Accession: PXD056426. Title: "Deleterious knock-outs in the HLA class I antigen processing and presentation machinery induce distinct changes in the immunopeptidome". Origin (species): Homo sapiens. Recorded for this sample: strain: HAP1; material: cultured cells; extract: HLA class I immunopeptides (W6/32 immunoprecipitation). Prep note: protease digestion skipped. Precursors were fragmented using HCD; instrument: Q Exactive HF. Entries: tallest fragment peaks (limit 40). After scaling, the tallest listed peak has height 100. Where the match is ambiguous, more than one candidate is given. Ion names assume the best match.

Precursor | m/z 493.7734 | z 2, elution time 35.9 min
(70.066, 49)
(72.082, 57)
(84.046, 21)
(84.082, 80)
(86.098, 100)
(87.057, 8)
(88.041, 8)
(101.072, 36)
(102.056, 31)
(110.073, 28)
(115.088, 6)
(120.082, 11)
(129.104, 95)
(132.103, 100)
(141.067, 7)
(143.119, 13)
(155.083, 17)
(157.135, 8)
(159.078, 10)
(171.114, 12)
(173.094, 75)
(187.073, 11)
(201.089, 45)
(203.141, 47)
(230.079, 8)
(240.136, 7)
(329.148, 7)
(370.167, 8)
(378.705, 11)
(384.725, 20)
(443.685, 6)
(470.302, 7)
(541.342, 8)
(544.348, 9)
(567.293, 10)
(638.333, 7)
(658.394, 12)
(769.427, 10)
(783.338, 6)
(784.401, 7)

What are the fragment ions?
72.08: imm V; 84.05: imm E-H2O; 84.08: imm K-NH3; 86.10: imm L/I; 87.06: imm N; 101.07: imm Q; 102.06: imm E; 132.10: y(1); 143.12: int. VA-CO; 171.11: int. VA; 173.09: a(2); 201.09: b(2); 203.14: y(2); 329.15: b(3); 470.30: y(5)-NH3; 544.35: y(6); 658.39: y(7); 769.43: y(8)-NH3; 784.40: b(8)

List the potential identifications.
AEQNGKGVAL
Est. probability: 99%

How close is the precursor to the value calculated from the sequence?
Theoretical m/z = 493.7669, thus error = +13.2 ppm.

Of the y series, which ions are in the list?
y1, y2, y6 and y7.

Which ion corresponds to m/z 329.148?
m/z 329.148: b(3), the first 3 residues (AEQ), charge 1+.